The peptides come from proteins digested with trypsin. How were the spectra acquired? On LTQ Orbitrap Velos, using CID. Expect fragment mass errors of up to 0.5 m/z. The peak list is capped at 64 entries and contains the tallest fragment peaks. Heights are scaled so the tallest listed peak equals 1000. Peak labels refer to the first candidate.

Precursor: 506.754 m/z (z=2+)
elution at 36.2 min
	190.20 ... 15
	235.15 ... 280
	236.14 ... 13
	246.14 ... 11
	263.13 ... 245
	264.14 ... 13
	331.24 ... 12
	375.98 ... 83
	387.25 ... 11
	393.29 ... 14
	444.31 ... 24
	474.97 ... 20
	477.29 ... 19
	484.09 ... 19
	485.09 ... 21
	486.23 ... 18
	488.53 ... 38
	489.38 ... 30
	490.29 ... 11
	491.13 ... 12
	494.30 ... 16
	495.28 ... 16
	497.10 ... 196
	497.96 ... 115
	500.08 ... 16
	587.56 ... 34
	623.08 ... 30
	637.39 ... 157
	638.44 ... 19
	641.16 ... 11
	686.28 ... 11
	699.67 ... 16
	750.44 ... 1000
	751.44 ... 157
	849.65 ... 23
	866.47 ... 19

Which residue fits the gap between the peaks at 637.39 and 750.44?
That is a gap of 113.05, so it matches leucine or isoleucine (L/I) (residue mass 113.08).

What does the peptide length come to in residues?
The peptide is 8 residues long.

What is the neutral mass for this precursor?
Multiplying (m/z − 1.00728) by 2 gives a neutral mass of 1011.493 Da.

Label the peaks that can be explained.
y5 at 637.39 | y6 at 750.44 | y6²⁺ at 375.98 | y7 at 849.65 | b2 at 263.13 | a2 at 235.15 | y5+i at 638.44 | y6+i at 751.44

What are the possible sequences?
YVLEDM[Oxidation]VK
Estimated confidence: 99%
Also possible: -

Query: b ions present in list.
b2.